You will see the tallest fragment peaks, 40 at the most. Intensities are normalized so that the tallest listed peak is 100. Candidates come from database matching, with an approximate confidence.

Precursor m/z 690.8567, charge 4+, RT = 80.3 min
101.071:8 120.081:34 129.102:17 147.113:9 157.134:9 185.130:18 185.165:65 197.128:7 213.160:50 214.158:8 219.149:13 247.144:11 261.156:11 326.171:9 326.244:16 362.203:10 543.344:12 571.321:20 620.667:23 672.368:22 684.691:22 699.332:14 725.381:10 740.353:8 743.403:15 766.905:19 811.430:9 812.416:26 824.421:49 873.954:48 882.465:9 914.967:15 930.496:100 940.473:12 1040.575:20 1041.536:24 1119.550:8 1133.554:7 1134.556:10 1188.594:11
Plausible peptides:
  QQELAEPQTAEPVEVAPTVTAPVEAR (confidence 0.60)
  something unlisted (confidence 0.40)
Fragment ions:
* 824.421 = y(16)-NH3^2
* 571.321 = y(5)
* 1040.575 = y(10)
* 743.403 = y(7)
* 699.332 = b(6)
* 725.381 = y(7)-H2O
* 101.071 = a(1)
Probable co-eluting peptide: LAVEGVNQAFTQSSYLTNK, charge 3, m/z 690.69; its peaks: y(1) 147.113, b(2) 185.130, y(2) 261.156, y(3) 362.203, b(8) 811.430, y(7) 812.416, b(9) 882.465, y(8) 940.473, y(10) 1188.594

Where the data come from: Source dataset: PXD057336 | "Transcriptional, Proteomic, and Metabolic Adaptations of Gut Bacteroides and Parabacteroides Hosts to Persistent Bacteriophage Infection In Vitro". Digestion was done with trypsin. Tandem mass spectra were obtained on Orbitrap Exploris 480 by means of HCD fragmentation.